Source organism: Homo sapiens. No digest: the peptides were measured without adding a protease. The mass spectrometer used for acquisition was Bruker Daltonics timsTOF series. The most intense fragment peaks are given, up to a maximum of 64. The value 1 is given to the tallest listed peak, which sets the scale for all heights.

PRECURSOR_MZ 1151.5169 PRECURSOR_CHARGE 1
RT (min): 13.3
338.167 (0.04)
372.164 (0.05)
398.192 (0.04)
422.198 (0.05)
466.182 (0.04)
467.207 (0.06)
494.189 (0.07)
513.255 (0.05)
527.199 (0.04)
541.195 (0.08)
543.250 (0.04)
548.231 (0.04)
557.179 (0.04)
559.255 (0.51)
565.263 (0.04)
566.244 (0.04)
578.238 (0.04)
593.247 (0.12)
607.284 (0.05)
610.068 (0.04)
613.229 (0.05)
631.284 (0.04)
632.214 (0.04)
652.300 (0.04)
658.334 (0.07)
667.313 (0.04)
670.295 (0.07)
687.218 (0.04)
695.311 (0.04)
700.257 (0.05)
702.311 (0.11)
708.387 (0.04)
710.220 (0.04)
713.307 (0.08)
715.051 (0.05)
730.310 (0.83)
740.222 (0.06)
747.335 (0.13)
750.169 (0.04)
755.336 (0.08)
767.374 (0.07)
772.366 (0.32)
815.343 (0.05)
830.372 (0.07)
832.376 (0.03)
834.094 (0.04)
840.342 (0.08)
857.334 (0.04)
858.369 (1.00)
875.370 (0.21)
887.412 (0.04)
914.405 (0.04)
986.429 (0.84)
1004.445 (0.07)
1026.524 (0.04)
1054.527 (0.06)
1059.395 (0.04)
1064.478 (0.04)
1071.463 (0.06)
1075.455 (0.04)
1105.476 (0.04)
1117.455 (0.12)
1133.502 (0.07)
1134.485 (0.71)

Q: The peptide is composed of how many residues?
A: Length: 9 residues.

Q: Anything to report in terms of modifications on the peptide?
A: Modifications to report: none.

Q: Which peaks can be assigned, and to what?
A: 422.198 = y3 +QQF | 559.255 = y4 +H | 658.334 = y5 +V | 772.366 = y6 +N | 887.412 = y7 +D | 494.189 = b4 | 593.247 = b5 +V | 730.310 = b6 +H | 858.369 = b7 +Q | 986.429 = b8 +Q | 755.336 = y6-NH3 | 713.307 = b6-NH3 | 840.342 = b7-H2O | 565.263 = a5 | 702.311 = a6 | 830.372 = a7 | 1133.502 = prec-H2O | 1134.485 = prec-NH3

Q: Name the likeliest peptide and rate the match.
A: TYDNVHQQF
Confidence: 90%

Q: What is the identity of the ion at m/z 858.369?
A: The ion b7 gives the peak at m/z 858.369; it corresponds to the first 7 residues (TYDNVHQ), charge 1+.

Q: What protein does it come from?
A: Rho GTPase-activating protein 24 (ARHGAP24, Q8N264), residues 531 to 539.